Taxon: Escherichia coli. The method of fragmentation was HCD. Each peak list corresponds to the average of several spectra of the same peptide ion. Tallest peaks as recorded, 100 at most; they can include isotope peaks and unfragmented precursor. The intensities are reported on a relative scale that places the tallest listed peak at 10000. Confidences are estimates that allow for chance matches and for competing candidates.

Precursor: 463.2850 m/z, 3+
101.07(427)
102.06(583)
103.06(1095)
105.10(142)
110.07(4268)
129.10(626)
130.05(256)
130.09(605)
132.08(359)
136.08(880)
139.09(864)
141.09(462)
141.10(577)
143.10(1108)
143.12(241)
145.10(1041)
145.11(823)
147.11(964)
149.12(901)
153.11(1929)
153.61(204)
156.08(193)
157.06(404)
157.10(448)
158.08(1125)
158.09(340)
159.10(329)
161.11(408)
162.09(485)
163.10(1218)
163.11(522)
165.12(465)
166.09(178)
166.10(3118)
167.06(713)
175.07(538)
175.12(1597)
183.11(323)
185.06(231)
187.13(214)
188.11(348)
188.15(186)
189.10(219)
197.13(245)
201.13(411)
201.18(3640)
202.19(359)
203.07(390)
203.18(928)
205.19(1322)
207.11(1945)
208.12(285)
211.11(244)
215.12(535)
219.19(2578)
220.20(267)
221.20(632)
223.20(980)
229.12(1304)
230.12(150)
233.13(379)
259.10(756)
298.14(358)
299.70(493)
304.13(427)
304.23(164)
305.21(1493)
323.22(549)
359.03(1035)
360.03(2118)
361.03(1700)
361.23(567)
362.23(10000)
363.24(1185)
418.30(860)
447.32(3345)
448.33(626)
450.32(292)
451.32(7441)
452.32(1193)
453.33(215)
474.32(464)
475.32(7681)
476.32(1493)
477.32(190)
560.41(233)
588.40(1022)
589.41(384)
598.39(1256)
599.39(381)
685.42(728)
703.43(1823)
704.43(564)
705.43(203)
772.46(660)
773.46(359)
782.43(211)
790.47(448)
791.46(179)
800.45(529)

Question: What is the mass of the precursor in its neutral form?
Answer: The neutral mass is 1386.833 Da, from (m/z − 1.00728) × 3.

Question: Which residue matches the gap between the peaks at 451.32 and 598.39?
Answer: They sit 147.07 apart, and that matches phenylalanine (F) (residue mass 147.07).

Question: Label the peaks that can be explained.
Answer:
mz,ion
451.32,y1 +K(itraq8)
598.39,y2 +F
299.70,y2++
685.42,y3 +S
800.45,y4 +D
362.23,b1 +(itraq8)-G
475.32,b2 +I
588.40,b3 +L
703.43,b4 +D
790.47,b5 +S
782.43,y4-H2O
772.46,b5-H2O
447.32,a2
560.41,a3
305.21,cleaved tag
363.24,b1 iso1
448.33,a2 iso1
452.32,y1 iso1
453.33,y1 iso2
476.32,b2 iso1
477.32,b2 iso2
589.41,b3 iso1
599.39,y2 iso1
704.43,b4 iso1
705.43,b4 iso2
773.46,b5-H2O iso1
791.46,b5 iso1

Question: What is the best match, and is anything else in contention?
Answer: (itraq8)-GILDSFK(itraq8)
Certainty: 0.99
Next best: nothing close

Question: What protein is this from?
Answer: ATP synthase subunit alpha (atpA, P0ABB0), residues 502 to 508.

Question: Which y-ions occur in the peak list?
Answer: y1, y2, y3 and y4.